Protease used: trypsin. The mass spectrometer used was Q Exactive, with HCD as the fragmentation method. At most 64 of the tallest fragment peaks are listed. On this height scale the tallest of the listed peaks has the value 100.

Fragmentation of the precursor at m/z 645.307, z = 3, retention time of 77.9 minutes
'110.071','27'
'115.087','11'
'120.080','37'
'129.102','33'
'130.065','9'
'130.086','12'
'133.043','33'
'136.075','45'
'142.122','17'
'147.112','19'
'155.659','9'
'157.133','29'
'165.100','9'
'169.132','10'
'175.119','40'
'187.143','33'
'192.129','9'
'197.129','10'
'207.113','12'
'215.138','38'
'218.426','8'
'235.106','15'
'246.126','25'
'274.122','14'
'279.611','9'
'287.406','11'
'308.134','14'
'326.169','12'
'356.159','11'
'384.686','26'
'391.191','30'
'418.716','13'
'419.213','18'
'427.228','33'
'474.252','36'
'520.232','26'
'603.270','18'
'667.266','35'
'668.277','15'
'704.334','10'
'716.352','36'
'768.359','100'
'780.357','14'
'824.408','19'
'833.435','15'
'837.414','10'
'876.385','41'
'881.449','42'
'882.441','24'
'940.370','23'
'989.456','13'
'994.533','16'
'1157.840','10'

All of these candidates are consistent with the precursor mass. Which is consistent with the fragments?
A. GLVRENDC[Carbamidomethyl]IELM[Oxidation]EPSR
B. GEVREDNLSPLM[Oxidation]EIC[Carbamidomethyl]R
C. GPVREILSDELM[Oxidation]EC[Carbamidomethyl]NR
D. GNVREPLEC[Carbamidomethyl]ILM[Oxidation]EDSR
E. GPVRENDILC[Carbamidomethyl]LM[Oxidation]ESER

Select E (GPVRENDILC[Carbamidomethyl]LM[Oxidation]ESER).

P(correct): 99%
Ion assignments:
m/z 133.043: C(cam) immonium
m/z 175.119: y1
m/z 384.686: b7++
m/z 391.191: y3
m/z 520.232: y4
m/z 603.270: y5-CH4SO
m/z 667.266: y5
m/z 716.352: y6-CH4SO
m/z 768.359: b7
m/z 780.357: y6
m/z 876.385: y7-CH4SO
m/z 881.449: b8
m/z 940.370: y7
m/z 994.533: b9